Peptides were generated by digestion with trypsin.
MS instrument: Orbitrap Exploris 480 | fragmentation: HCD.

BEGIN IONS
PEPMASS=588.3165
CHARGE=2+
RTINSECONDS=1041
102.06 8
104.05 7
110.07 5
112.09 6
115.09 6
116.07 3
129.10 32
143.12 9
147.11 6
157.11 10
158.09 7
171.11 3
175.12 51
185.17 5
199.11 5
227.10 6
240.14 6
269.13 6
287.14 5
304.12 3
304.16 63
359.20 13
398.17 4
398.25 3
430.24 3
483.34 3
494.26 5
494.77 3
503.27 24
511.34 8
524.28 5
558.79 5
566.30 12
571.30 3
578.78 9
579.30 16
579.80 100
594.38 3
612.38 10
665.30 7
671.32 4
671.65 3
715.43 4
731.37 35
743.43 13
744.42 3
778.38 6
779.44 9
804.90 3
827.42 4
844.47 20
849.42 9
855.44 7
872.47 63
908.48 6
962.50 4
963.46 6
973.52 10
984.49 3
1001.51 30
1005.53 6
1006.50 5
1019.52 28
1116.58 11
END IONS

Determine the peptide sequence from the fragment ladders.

In neutral form, the 2+ precursor at m/z 588.3165 has a mass of 1174.618 Da.

y-ion series, C-terminus onward, starting at 19.018 (water plus a proton):
y1 175.12: +156.10 = R
y2 304.16: +129.04 = E
y? 665.30: +361.14 = a gap, not read here
y? 778.38: +113.08 = L/I
y? 849.42: +71.04 = A
y? 962.50: +113.08 = L/I
y? 1019.52: +57.02 = G
Delta (MH+ - last y): 156.11 = R

b-ion ladder, read starting at the N-terminus, from a single proton (1.007):
b? 398.25: +397.24 = a gap, not read here
b? 511.34: +113.09 = L/I
b? 612.38: +101.04 = T
b? 743.43: +131.05 = M
b? 872.47: +129.04 = E
b? 1001.51: +129.04 = E
Spacing between the final b ion and MH+ minus water: 156.11 = R

RGIAITMEER, calculated mass 1174.613 Da, is the peptide that was matched. The mass differences alone cannot distinguish L from I.

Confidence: confident, 99%
Peaks accounted for: 579.80: prec-NH3^2; 872.47: b8; 304.16: y2; 175.12: y1; 1001.51: b9; 1019.52: y9; 844.47: a8; 743.43: b7; 973.52: a9; 157.11: y1-H2O; 612.38: b6; 143.12: internal GI-CO; 849.42: y7; 511.34: b5; 102.06: imm(E); 158.09: y1-NH3; 855.44: b8-NH3; 665.30: y5; 104.05: imm(M); 778.38: y6; 112.09: imm(R-NH3); 287.14: y2-NH3; 962.50: y8; 715.43: a7; 984.49: b9-NH3; 483.34: a5; 398.25: b4; 171.11: internal GI; 594.38: b6-H2O